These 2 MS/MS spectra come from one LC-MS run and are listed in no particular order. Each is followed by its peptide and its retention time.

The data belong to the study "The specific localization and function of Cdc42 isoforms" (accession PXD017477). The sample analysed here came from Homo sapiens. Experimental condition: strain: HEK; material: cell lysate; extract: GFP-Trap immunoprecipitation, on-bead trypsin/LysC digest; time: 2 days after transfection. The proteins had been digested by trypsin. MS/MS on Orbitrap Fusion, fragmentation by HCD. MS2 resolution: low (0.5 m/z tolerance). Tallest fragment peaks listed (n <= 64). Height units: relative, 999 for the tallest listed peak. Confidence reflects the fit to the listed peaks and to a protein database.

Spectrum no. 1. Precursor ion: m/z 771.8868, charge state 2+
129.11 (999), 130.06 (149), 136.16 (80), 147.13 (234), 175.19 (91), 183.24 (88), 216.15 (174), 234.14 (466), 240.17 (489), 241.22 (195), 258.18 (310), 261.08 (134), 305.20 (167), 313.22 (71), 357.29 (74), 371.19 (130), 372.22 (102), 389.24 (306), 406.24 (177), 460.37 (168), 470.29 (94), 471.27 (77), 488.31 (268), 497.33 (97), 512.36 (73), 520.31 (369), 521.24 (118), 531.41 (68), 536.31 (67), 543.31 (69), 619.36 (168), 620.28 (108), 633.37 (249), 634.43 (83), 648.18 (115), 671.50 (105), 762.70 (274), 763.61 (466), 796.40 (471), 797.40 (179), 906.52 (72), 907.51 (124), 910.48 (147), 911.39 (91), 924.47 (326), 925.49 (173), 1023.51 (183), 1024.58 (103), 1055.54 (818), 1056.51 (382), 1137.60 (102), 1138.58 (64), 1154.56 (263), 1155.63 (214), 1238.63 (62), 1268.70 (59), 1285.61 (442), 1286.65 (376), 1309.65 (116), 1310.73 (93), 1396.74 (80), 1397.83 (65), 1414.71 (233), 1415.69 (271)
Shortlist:
#1 KEMVMQYINTASK, 99%
Assignments: 147.13 y1, 234.14 y2, 305.20 y3, 406.24 y4, 520.31 y5, 633.37 y6, 796.40 y7, 924.47 y8, 1055.54 y9, 1154.56 y10, 1285.61 y11, 1414.71 y12, 258.18 b2, 389.24 b3, 488.31 b4, 619.36 b5, 910.48 b7, 1023.51 b8, 512.36 b8(2+), 1137.60 b9, 1238.63 b10, 1309.65 b11, 1396.74 b12, 129.11 y1-H2O, 216.15 y2-H2O, 906.52 y8-H2O, 907.51 y8-NH3, 1268.70 y11-NH3, 240.17 b2-H2O, 371.19 b3-H2O, 470.29 b4-H2O, 460.37 a4, 762.70 precursor-H2O(2+), 136.16 imm. Y, 521.24 y5 iso1, 634.43 y6 iso1, 797.40 y7 iso1, 911.39 b7 iso1, 925.49 y8 iso1, 1024.58 b8 iso1, 1056.51 y9 iso1, 1138.58 b9 iso1, 1155.63 y10 iso1, 1286.65 y11 iso1, 1310.73 b11 iso1, 1397.83 b12 iso1
RT: 33.2 min

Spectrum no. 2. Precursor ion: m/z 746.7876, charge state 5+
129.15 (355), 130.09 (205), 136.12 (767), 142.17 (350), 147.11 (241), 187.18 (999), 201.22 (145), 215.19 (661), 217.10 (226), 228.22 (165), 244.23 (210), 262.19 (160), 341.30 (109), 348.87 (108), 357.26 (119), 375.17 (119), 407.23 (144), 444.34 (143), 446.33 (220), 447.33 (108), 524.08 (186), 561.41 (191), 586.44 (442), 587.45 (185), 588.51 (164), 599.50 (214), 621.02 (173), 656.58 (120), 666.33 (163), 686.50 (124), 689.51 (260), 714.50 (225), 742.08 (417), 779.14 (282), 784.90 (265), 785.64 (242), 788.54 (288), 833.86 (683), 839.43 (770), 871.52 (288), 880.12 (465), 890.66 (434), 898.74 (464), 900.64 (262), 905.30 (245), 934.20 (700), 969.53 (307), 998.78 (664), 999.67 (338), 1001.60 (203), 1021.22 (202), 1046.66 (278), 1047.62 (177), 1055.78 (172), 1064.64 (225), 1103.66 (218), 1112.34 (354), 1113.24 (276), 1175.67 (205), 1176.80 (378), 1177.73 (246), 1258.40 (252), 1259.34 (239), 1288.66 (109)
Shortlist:
#1 LTSELDKLTTLYENLSIHNQQLEEEVKDLADK, 99%
Assignments: 147.11 y1, 262.19 y2, 446.33 y4, 561.41 y5, 689.51 y6, 788.54 y7, 1046.66 y9, 524.08 y9(2+), 1175.67 y10, 1288.66 y11, 898.74 y15(2+), 998.78 y17(2+), 666.33 y17(3+), 1112.34 y19(2+), 742.08 y19(3+), 1176.80 y20(2+), 784.90 y20(3+), 1258.40 y21(2+), 839.43 y21(3+), 215.19 b2, 900.64 b8, 1001.60 b9, 129.15 y1-H2O, 244.23 y2-H2O, 187.18 a2, 136.12 imm. Y, 1047.62 y9 iso1
RT: 101.1 min